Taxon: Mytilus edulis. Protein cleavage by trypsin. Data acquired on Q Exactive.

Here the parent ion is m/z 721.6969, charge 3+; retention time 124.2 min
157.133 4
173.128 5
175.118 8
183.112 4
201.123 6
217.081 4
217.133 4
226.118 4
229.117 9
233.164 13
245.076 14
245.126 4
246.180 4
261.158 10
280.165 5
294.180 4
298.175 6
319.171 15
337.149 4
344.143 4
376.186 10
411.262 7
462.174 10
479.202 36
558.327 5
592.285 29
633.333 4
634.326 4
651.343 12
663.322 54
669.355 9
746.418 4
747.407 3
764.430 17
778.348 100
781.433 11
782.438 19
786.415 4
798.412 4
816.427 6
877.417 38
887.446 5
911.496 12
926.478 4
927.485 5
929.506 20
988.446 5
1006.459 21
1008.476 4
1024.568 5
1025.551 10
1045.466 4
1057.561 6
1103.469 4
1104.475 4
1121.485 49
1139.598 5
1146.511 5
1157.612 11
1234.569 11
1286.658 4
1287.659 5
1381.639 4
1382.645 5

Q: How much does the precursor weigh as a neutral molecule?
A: Result 2162.069 Da; calc: (m/z − 1.00728) × 3.

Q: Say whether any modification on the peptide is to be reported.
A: Yes. To be listed: carbamidomethylation on C16.

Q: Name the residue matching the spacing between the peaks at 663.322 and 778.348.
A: The spacing of 115.026 matches aspartate (D), whose residue mass is 115.027.

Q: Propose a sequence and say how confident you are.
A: ENKPSIIFIDEVDALC[+57.0215]GSR
Certainty: very strong
Also possible: none found

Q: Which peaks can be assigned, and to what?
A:
int. SI-CO: 173.128
y1: 175.118
int. SI-H2O: 183.112
int. SI: 201.123
int. DE-CO: 217.081
b4-H2O 2+: 226.118
int. ID: 229.117
int. IF-CO: 233.164
int. DE: 245.076
y2-NH3: 245.126
int. IF: 261.158
int. PSI-H2O: 280.165
int. PSI: 298.175
y3: 319.171
int. DEV: 344.143
int. FID: 376.186
int. PSII: 411.262
y4-NH3: 462.174
y4: 479.202
int. PSIIF: 558.327
y5: 592.285
b6-H2O: 651.343
y6: 663.322
b6: 669.355
b7-H2O: 764.430
y7: 778.348
b7: 782.438
y8: 877.417
y16-H2O 2+: 887.446
b8-H2O: 911.496
b8: 929.506
y9-H2O: 988.446
y9: 1006.459
y10-H2O: 1103.469
y10-H2O isotope: 1104.475
y10: 1121.485
b10-H2O: 1139.598
b10: 1157.612
y11: 1234.569
b11: 1286.658
b11 isotope: 1287.659
y12: 1381.639
y12 isotope: 1382.645

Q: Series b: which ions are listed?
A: b6, b7, b8, b10 and b11.